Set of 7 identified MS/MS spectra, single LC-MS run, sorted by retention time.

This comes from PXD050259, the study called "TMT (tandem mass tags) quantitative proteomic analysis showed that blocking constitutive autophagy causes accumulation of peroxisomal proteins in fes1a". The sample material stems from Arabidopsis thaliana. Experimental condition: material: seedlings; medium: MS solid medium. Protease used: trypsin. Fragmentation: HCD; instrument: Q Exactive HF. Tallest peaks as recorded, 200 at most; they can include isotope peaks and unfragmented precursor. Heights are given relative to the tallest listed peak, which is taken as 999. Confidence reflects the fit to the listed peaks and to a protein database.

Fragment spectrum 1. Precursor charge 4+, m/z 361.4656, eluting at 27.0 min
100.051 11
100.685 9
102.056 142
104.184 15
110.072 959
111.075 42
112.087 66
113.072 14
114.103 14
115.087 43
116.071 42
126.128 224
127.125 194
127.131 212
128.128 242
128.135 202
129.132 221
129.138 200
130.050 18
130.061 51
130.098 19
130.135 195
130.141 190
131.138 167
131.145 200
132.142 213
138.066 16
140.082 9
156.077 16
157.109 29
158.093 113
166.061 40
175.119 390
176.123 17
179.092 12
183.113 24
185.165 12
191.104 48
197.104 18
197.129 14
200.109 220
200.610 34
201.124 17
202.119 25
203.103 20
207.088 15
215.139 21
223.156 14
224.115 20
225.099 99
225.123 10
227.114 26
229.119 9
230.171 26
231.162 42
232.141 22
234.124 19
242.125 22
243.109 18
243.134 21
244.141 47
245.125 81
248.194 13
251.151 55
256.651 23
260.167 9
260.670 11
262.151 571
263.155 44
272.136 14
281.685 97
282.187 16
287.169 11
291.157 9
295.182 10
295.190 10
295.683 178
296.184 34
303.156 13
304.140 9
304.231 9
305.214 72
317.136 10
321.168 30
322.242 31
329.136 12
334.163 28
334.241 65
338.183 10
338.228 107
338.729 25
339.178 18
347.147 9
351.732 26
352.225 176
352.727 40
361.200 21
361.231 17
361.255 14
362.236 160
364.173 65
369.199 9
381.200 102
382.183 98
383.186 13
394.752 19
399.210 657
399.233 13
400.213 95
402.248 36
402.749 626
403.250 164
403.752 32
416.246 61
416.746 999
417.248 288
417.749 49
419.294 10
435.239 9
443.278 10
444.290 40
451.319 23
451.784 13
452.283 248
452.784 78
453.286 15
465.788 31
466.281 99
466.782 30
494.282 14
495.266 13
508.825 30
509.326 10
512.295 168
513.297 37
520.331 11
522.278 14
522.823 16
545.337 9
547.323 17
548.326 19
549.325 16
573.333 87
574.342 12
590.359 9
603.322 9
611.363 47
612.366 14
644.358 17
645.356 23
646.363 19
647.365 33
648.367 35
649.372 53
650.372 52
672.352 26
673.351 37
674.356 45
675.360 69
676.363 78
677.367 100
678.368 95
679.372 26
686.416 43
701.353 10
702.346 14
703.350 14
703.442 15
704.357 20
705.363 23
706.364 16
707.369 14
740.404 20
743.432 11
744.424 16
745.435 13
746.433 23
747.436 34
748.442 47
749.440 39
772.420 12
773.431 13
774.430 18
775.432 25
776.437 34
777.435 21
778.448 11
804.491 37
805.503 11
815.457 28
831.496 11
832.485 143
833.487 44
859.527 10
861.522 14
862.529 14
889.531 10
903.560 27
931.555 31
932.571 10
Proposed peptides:
- [+304.2071]-RELEVIHSR, 99%
Labelled peaks:
immonium E 102.056
immonium H 110.072
immonium H 13C 111.075
immonium R-NH3 112.087
reporter ion 126.128
reporter ion 127.125
reporter ion 127.131
reporter ion 128.128
reporter ion 128.135
reporter ion 129.132
reporter ion 129.138
reporter ion 130.135
reporter ion 130.141
reporter ion 131.138
reporter ion 131.145
reporter ion 132.142
y1-H2O 157.109
y1-NH3 158.093
y1 175.119
y1 13C 176.123
y3-H2O++ 191.104
int. HS-CO 197.104
y3++ 200.109
y3++ 13C 200.610
int. EV-CO 201.124
int. HS-H2O 207.088
int. EL-CO 215.139
int. IH-CO 223.156
int. HS 225.099
int. EL-H2O 225.123
int. EV 229.119
b1++ 231.162
int. EL 243.134
y2-H2O 244.141
y2-NH3 245.125
int. IH 251.151
y4++ 256.651
y2 262.151
y2 13C 263.155
b2-NH3++ 287.169
b2++ 295.683
b2++ 13C 296.184
cleaved tag 305.214
int. IHS 338.183
b3++ 352.225
b3++ 13C 352.727
y3-H2O 381.200
y3-NH3 382.183
y3-NH3 13C 383.186
y3 399.210
y3 13C 400.213
b4++ 416.746
b4++ 13C 417.248
b4++ 13C2 417.749
b5++ 466.281
b5++ 13C 466.782
y4-H2O 494.282
y4-NH3 495.266
y4 512.295
y4 13C 513.297
b6++ 522.823
b2-NH3 573.333
b2-NH3 13C 574.342
b2 590.359
y5 611.363
y5 13C 612.366
b3-NH3 686.416
b3 703.442
y6 740.404
a4 804.491
b4-NH3 815.457
b4 832.485
b4 13C 833.487
a5 903.560
b5 931.555

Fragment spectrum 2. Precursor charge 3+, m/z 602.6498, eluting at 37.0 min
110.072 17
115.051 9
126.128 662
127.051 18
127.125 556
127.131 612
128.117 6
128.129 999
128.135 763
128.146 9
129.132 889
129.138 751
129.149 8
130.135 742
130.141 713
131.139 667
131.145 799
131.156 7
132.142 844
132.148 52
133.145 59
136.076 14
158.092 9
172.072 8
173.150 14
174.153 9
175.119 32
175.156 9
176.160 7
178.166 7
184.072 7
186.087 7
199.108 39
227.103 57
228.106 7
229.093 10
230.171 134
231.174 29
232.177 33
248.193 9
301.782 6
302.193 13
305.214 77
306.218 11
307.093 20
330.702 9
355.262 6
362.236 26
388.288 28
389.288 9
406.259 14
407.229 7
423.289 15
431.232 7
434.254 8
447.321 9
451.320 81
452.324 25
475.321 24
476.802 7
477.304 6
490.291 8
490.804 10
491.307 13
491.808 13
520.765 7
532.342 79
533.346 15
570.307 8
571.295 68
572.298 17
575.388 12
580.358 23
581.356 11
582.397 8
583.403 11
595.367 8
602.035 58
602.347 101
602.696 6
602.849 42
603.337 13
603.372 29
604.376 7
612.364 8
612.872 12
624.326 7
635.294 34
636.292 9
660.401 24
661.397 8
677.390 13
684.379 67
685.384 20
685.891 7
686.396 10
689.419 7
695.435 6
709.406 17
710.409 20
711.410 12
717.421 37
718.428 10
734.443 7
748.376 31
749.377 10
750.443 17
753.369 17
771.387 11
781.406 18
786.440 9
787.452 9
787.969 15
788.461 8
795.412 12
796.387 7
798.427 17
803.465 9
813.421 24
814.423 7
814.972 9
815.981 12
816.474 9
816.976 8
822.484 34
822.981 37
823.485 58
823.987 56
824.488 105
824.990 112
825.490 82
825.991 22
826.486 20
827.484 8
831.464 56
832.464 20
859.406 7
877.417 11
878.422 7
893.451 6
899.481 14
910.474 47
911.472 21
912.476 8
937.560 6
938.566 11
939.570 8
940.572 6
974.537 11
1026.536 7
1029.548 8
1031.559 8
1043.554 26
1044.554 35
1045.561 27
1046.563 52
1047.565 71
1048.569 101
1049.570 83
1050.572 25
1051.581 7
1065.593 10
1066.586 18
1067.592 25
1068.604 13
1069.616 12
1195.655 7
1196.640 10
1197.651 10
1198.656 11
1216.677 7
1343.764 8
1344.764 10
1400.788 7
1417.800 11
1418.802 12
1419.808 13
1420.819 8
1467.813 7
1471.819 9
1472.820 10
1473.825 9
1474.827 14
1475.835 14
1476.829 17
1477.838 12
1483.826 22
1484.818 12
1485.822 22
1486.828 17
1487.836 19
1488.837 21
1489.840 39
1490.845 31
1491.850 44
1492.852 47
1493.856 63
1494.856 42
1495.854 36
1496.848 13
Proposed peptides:
- [+304.2071]-GLGAGGNPEIGM[+15.9949]NAAR at M+1, 90%
Labelled peaks:
reporter ion 126.128
reporter ion 127.125
reporter ion 127.131
reporter ion 128.129
reporter ion 128.135
reporter ion 129.132
reporter ion 129.138
reporter ion 130.135
reporter ion 130.141
reporter ion 131.139
reporter ion 131.145
reporter ion 132.142
reporter ion 132.148
reporter ion 133.145
y1-NH3 158.092
y1 175.119
cleaved tag 305.214
cleaved tag 13C 306.218
b1 362.236
y4 431.232
a2 447.321
b2 475.321
b3 532.342
b3 13C 533.346
y6-CH4SO 571.295
y6-CH4SO 13C 572.298
y6 635.294
y6 13C 636.292
b5 660.401
y7-CH4SO 684.379
y7-CH4SO 13C 685.384
b6 717.421
b6 13C 718.428
y7 748.376
y7 13C 749.377
a7 803.465
y8-CH4SO 813.421
y8-CH4SO 13C 814.423
b7 831.464
b7 13C 832.464
y8-H2O 859.406
y8 877.417
y8 13C 878.422
y9-CH4SO 910.474
y9-CH4SO 13C 911.472
y9-CH4SO 13C2 912.476

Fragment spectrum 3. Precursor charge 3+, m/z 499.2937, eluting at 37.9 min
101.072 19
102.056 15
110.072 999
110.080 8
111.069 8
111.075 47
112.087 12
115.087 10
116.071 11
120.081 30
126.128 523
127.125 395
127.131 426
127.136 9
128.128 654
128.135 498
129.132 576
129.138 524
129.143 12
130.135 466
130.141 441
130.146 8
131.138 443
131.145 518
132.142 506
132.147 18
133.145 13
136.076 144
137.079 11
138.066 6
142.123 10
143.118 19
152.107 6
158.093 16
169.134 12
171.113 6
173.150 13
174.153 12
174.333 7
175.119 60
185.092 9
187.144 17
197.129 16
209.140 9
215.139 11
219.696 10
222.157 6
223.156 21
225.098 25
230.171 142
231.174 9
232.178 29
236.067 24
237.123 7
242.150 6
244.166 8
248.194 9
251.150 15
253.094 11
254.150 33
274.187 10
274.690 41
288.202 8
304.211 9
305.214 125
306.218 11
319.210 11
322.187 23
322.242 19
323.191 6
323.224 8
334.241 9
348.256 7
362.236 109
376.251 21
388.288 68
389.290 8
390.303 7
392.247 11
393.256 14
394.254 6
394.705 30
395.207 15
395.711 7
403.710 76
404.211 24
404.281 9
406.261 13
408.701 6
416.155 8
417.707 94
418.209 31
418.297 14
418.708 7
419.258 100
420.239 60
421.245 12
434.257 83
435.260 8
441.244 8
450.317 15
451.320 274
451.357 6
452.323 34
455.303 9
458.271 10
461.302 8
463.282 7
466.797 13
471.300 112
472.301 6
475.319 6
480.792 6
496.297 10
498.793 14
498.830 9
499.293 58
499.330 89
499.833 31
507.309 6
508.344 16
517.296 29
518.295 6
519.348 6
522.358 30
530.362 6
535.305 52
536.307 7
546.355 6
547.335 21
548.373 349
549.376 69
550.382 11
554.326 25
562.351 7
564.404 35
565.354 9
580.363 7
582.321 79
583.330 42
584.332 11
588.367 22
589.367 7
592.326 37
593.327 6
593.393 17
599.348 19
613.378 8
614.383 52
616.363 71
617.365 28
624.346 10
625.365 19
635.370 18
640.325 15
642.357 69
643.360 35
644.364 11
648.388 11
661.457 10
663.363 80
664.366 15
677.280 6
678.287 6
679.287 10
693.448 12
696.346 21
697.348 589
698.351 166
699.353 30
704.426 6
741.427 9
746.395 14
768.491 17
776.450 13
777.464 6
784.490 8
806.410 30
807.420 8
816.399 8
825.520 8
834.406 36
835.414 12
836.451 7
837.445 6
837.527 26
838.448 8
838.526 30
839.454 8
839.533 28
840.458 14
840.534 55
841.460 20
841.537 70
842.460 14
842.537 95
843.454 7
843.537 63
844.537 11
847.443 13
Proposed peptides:
- [+304.2071]-NYDHLPK[+304.2071] at M+1, 95%
Labelled peaks:
immonium H 110.072
immonium H 13C 111.075
reporter ion 126.128
reporter ion 127.125
reporter ion 127.131
reporter ion 127.136
reporter ion 128.128
reporter ion 128.135
reporter ion 129.132
reporter ion 129.138
reporter ion 129.143
reporter ion 130.135
reporter ion 130.141
reporter ion 130.146
reporter ion 131.138
reporter ion 131.145
reporter ion 132.142
reporter ion 132.147
reporter ion 133.145
immonium Y 136.076
immonium Y 13C 137.079
int. HL-CO 223.156
int. DH-CO 225.098
int. HL 251.150
int. DH 253.094
y2++ 274.690
cleaved tag 305.214
cleaved tag 13C 306.218
b4-H2O++ 408.701
int. YDH 416.155
b4++ 417.707
b4++ 13C 418.209
b4++ 13C2 418.708
b1 419.258
y1 451.320
y1 13C 452.323
y2-H2O 530.362
y2 548.373
y2 13C 549.376
y2 13C2 550.382
a2 554.326
b2 582.321
b2 13C 583.330
b2 13C2 584.332
y3 661.457
b3 697.348
b3 13C 698.351
b3 13C2 699.353
a4 806.410
a4 13C 807.420
b4-H2O 816.399
b4 834.406
b4 13C 835.414

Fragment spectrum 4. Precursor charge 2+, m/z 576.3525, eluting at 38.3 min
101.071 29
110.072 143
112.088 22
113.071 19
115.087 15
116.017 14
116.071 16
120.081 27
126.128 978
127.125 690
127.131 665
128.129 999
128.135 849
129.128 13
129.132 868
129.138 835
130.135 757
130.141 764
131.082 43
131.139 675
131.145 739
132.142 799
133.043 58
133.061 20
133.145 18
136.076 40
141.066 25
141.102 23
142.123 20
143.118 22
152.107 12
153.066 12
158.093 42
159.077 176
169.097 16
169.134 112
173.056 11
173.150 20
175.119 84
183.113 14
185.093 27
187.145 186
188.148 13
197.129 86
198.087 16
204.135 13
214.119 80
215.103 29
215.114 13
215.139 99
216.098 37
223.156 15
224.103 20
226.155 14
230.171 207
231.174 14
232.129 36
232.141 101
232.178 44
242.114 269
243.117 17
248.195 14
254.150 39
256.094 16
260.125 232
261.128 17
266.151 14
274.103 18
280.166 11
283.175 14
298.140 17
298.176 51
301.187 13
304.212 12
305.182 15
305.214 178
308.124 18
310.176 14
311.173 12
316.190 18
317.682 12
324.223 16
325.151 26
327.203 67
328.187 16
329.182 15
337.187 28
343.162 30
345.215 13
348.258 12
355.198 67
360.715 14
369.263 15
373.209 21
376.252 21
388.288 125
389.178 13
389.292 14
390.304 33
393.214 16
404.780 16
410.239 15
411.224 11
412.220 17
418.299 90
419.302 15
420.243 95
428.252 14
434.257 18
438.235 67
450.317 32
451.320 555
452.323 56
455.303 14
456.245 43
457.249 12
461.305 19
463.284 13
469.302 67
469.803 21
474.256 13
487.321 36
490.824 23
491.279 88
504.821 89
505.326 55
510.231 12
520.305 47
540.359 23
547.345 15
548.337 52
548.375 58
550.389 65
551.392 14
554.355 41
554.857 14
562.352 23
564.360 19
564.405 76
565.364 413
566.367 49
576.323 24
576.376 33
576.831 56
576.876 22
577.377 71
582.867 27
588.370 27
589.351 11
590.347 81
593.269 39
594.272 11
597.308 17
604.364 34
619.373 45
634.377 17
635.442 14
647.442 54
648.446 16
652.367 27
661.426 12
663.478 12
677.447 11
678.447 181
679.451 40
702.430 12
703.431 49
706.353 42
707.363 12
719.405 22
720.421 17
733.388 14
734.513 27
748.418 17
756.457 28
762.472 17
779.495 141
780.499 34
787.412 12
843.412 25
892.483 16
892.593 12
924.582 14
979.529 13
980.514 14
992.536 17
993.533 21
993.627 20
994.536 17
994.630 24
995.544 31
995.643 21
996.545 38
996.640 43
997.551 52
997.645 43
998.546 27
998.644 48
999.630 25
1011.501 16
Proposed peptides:
- TGTLTLNK[+304.2071], 99%
Labelled peaks:
reporter ion 126.128
reporter ion 127.125
reporter ion 127.131
reporter ion 128.129
reporter ion 128.135
reporter ion 129.128
reporter ion 129.132
reporter ion 129.138
reporter ion 130.135
reporter ion 130.141
reporter ion 131.139
reporter ion 131.145
reporter ion 132.142
reporter ion 133.145
b2-H2O 141.066
b2 159.077
a3 232.129
b3-H2O 242.114
b3-H2O 13C 243.117
b3 260.125
b3 13C 261.128
int. TLT-H2O 298.176
cleaved tag 305.214
int. TLN-H2O 311.173
int. TLT 316.190
int. TLN 329.182
a4 345.215
b4-H2O 355.198
b4 373.209
y1 451.320
y1 13C 452.323
b5-H2O 456.245
b5-H2O 13C 457.249
b5 474.256
y2-NH3 548.337
y2 565.364
y2 13C 566.367
y3-NH3 661.426
y3 678.447
y3 13C 679.451
y4-NH3 762.472
y4 779.495
y4 13C 780.499
y6 993.627
y6 13C 994.630

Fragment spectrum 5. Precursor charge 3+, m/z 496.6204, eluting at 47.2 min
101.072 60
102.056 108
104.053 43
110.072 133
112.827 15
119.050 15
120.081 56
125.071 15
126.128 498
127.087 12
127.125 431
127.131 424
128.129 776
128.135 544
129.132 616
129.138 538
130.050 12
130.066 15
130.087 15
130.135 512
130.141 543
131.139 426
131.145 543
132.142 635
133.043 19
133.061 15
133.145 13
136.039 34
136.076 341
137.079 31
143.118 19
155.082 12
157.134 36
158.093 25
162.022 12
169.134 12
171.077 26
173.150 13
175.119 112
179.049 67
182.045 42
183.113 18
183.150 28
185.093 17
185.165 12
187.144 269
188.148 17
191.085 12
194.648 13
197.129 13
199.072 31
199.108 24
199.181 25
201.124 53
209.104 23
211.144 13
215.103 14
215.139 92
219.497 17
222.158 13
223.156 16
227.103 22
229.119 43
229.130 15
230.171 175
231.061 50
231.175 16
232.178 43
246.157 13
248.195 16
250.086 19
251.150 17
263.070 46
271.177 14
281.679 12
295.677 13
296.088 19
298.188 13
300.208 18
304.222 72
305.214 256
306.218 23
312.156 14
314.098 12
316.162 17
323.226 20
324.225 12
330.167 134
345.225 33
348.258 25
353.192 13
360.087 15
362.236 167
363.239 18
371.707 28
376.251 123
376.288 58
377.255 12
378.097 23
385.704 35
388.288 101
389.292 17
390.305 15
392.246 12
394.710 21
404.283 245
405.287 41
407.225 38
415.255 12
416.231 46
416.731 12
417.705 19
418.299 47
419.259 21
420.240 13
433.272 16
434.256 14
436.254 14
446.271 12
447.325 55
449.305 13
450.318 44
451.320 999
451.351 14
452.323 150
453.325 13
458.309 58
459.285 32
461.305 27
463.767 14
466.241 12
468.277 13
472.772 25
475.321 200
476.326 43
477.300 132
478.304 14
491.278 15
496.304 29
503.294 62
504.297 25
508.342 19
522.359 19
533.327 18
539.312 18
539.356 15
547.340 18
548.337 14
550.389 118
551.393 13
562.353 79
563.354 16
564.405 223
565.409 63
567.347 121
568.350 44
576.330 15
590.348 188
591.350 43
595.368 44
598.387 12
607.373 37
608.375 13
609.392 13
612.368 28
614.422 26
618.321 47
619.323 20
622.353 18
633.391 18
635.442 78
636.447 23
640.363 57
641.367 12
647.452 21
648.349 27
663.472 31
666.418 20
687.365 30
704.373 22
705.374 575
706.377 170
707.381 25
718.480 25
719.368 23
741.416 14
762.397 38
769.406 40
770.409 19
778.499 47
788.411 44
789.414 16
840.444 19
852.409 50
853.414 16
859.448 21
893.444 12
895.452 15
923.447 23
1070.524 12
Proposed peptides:
- [+304.2071]-GIDDM[+15.9949]ALK[+304.2071] at M+1, 99%
Labelled peaks:
immonium M 104.053
reporter ion 126.128
reporter ion 127.125
reporter ion 127.131
reporter ion 128.129
reporter ion 128.135
reporter ion 129.132
reporter ion 129.138
reporter ion 130.135
reporter ion 130.141
reporter ion 131.139
reporter ion 131.145
reporter ion 132.142
reporter ion 133.145
cleaved tag 305.214
cleaved tag 13C 306.218
b1 362.236
b1 13C 363.239
int. DDM[+15.9949] 378.097
a2 447.325
y1 451.320
y1 13C 452.323
y1 13C2 453.325
b2 475.321
b2 13C 476.326
a3 562.353
a3 13C 563.354
y2 564.405
y2 13C 565.409
b3 590.348
b3 13C 591.350
y3 635.442
y3 13C 636.447
b4-H2O 687.365
b4 705.374
b4 13C 706.377
b4 13C2 707.381
y4-CH4SO 718.480
b5-CH4SO 788.411
b5-CH4SO 13C 789.414
b5 852.409
b5 13C 853.414
b6-CH4SO 859.448
a6 895.452
b6 923.447

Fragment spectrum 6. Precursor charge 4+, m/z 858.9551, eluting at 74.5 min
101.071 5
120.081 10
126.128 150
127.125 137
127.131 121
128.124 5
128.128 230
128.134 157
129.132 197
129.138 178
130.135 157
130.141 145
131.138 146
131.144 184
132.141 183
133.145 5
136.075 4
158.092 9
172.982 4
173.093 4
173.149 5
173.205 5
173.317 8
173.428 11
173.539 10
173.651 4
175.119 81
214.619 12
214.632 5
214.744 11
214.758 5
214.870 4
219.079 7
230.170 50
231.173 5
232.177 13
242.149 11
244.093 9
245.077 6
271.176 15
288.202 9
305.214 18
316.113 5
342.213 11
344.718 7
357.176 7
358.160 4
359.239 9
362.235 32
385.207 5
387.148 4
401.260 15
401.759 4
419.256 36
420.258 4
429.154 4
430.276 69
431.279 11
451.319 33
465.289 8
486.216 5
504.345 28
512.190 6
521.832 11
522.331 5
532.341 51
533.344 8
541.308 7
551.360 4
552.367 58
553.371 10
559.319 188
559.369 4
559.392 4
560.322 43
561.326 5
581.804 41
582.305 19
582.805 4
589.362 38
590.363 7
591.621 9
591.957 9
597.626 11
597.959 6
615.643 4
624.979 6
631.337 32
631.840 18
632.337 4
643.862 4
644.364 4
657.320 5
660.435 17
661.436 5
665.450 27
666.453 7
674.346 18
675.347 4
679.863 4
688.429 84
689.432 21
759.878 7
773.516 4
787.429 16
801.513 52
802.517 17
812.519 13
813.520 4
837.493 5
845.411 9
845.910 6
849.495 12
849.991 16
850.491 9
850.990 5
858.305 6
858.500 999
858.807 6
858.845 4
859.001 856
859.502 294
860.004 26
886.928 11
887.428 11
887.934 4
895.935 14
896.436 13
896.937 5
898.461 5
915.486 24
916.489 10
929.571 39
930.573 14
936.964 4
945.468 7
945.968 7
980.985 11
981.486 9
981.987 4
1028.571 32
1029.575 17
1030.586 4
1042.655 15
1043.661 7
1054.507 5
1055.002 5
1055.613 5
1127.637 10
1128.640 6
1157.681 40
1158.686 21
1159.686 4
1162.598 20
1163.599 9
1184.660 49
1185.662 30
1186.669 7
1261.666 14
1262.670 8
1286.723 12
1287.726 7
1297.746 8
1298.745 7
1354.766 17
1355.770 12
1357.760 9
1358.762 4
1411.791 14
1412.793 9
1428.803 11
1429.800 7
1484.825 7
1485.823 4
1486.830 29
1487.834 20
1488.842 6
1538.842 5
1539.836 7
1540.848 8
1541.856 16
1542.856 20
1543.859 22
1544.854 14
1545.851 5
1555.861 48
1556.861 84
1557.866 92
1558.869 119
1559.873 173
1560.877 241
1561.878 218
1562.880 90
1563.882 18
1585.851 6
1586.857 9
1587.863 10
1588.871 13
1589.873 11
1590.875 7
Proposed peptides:
- [+304.2071]-RQETVEDVPC[+57.0215]GNTVAM[+15.9949]VGLDQFITK[+304.2071] at M+1, 90%
Labelled peaks:
immonium Q 101.071
immonium F 120.081
reporter ion 126.128
reporter ion 127.125
reporter ion 127.131
reporter ion 128.124
reporter ion 128.128
reporter ion 128.134
reporter ion 129.132
reporter ion 129.138
reporter ion 130.135
reporter ion 130.141
reporter ion 131.138
reporter ion 131.144
reporter ion 132.141
reporter ion 133.145
cleaved tag 305.214
y1 451.319
y2 552.367
y2 13C 553.371
b7++ 581.804
b7++ 13C 582.305
b7++ 13C2 582.805
b8++ 631.337
b8++ 13C 631.840
b8++ 13C2 632.337
y3 665.450
y3 13C 666.453
b9++ 679.863
b10++ 759.878
y4 812.519
y4 13C 813.520
b12++ 845.411
b12++ 13C 845.910
b13-H2O++ 886.928
b13-H2O++ 13C 887.428
b13-H2O++ 13C2 887.934
b13++ 895.935
b13++ 13C 896.436
b13++ 13C2 896.937
b14-NH3++ 936.964
b14++ 945.468
b14++ 13C 945.968
b15++ 980.985
b15++ 13C 981.486
b15++ 13C2 981.987
b16++ 1054.507
b16++ 13C 1055.002
y6 1055.613
b7 1162.598
b7 13C 1163.599
b8 1261.666
b8 13C 1262.670
y11 1542.856
y11 13C 1543.859
y11 13C2 1544.854
y11 13C3 1545.851

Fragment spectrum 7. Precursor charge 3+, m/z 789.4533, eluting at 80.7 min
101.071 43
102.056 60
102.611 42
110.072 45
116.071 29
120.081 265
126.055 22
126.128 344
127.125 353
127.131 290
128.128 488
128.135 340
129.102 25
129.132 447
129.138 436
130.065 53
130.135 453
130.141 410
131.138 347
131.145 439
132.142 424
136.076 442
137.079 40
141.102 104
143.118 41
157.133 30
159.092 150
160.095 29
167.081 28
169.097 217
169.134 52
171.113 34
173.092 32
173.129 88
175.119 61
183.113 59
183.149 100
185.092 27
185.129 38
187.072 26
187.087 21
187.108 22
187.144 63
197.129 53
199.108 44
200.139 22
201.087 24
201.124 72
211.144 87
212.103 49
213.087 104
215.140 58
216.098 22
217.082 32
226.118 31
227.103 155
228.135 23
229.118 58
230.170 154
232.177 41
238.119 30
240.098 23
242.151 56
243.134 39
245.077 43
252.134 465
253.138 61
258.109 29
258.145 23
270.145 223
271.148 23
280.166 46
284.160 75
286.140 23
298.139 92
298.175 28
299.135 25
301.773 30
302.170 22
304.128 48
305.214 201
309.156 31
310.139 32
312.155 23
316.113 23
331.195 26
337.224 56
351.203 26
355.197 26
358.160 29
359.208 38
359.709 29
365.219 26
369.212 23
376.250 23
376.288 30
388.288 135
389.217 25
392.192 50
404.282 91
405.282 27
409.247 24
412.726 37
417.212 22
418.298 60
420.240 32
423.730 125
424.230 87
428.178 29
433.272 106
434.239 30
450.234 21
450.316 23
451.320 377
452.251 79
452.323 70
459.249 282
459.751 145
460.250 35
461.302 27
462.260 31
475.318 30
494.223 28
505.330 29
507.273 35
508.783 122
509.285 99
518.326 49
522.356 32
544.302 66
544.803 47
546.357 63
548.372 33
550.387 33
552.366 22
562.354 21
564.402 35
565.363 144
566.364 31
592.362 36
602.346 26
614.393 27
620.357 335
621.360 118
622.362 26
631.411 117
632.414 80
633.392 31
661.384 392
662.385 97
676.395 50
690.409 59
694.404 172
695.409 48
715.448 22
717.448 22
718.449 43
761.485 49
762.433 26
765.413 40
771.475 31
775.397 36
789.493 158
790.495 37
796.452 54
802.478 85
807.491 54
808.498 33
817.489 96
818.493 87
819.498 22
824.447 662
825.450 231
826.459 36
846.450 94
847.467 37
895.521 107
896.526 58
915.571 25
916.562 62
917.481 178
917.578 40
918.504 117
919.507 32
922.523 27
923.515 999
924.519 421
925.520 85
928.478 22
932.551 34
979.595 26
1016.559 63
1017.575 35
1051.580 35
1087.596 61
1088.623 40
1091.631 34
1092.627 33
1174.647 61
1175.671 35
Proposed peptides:
- [+304.2071]-DSLPEAVALLDEIENK[+304.2071] at M+2, 90%
Labelled peaks:
immonium E 102.056
reporter ion 126.128
reporter ion 127.125
reporter ion 127.131
reporter ion 128.128
reporter ion 128.135
reporter ion 129.132
reporter ion 129.138
reporter ion 130.135
reporter ion 130.141
reporter ion 131.138
reporter ion 131.145
reporter ion 132.142
int. AVA 242.151
int. SLP-H2O 280.166
int. PEA 298.139
int. SLP 298.175
cleaved tag 305.214
int. LDE 358.160
b1 420.240
y1 451.320
y1 13C 452.323
b2 507.273
y2 565.363
y2 13C 566.364
a3 592.362
b3-H2O 602.346
b3 620.357
b3 13C 621.360
b3 13C2 622.362
y3-H2O 676.395
y3 694.404
y3 13C 695.409
y4 807.491
y4 13C 808.498
b5 846.450
b6 917.481
b7 1016.559
b8 1087.596